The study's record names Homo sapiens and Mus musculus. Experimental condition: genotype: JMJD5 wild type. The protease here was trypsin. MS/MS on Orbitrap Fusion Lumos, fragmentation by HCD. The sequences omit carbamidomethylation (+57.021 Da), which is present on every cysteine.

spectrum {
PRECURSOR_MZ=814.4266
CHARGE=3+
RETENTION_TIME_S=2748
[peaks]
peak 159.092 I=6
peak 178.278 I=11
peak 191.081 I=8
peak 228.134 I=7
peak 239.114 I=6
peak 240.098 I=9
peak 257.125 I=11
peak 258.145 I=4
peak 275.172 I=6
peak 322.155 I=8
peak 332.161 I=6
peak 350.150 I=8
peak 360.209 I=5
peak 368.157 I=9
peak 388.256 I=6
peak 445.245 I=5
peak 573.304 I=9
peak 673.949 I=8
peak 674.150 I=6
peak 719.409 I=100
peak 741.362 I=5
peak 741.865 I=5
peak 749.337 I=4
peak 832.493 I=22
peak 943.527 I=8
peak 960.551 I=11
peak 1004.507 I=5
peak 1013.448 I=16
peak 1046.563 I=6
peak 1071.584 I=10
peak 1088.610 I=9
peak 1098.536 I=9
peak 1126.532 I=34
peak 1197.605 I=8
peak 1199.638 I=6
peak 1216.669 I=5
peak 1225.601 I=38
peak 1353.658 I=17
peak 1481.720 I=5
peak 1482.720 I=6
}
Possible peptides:
1. YWDQRYTIVQQQIPSFLQK (confidence 99%)
Modified residues: none | Calculated monoisotopic mass: 2440.2539 Da | Protein's organism: Homo sapiens | Order taken from the database: Y1-W2, D3-R5, Y6-T7, P14-F16, Q18-K19
Peak labels: immonium W 159.092, internal VQ 228.134, internal QQ 257.125, y2-NH3 258.145, y2 275.172, a2 322.155, internal PSF 332.161, b2 350.150, y6(2+) 360.209, y3 388.256, internal IPSF 445.245, internal PSFLQ 573.304, y6 719.409, b11(2+) 741.362, b11(2+)+i 741.865, b5 749.337, y7 832.493, y8-NH3 943.527, y8 960.551, b7 1013.448, y17(2+) 1046.563, y9-NH3 1071.584, y9 1088.610, a8 1098.536, b8 1126.532, a9 1197.605, y10-NH3 1199.638, y10 1216.669, b9 1225.601, b10 1353.658, b11 1481.720, b11+i 1482.720